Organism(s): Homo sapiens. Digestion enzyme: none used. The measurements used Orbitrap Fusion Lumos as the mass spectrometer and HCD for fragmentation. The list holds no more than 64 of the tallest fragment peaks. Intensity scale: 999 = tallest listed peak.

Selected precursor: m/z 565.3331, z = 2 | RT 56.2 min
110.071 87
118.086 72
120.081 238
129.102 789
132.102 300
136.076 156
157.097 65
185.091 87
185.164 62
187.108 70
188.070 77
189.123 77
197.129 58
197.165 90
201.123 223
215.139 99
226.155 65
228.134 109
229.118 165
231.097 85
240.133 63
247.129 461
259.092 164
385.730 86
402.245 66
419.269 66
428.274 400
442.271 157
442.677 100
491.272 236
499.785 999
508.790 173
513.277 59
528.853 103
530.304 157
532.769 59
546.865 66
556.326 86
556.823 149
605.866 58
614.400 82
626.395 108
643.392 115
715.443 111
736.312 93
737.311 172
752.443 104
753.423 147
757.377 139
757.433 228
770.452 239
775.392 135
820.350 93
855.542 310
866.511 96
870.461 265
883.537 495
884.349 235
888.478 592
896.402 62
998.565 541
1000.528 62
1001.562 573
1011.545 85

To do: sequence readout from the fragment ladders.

Neutral precursor mass: 1128.652 Da, from m/z 565.3331 at charge 2+.

y ladder, starting at 19.018 for water plus a proton, read from the C-terminus:
y1 132.102: +113.084 = L/I
y2 247.129: +115.027 = D
y? 775.392: +528.263 = residues not identified by this step
y? 888.478: +113.086 = L/I
y? 1001.562: +113.084 = L/I
From the end of the y ladder to the whole peptide (MH+): 128.10 = K

From the N-terminus, the b series, with one proton (1.007) as its origin:
b? 626.395: +625.388 = residues not identified by this step
b? 770.452: +144.057 = a gap, perhaps G + S
b? 883.537: +113.085 = L/I
b? 998.565: +115.028 = D
From the final b ion to the whole peptide (MH+ minus water): 113.08 = L/I

From b 626.395, y 775.392 and the neutral mass: 271.12 = a gap, perhaps D + R

These steps get as far as KLL<271.12><144.057>LDL, leaving the gaps open. L = Leu or Ile.

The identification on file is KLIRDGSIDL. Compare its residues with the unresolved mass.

271.12 Da is RD, whose residues add up to 271.128.
144.057 Da is GS, whose residues add up to 144.053.
Its calculated mass is 1128.650 Da, and the precursor gives 1128.652.

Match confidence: very high, 99%
Matched peaks:
- y_1, 132.102
- y_2, 247.129
- y_7, 775.392
- y_8, 888.478
- y_9, 1001.562
- b_5, 626.395
- b_7, 770.452
- b_7(2+), 385.730
- b_8, 883.537
- b_8(2+), 442.271
- b_9, 998.565
- b_9(2+), 499.785
- y_2-H2O, 229.118
- y_7-H2O, 757.377
- y_8-H2O, 870.461
- b_7-H2O, 752.443
- b_7-NH3, 753.423
- b_8-NH3, 866.511
- b_9-NH3(2+), 491.272
- a_8, 855.542
- parent-H2O(2+), 556.326
- parent-NH3(2+), 556.823
- internal SI, 201.123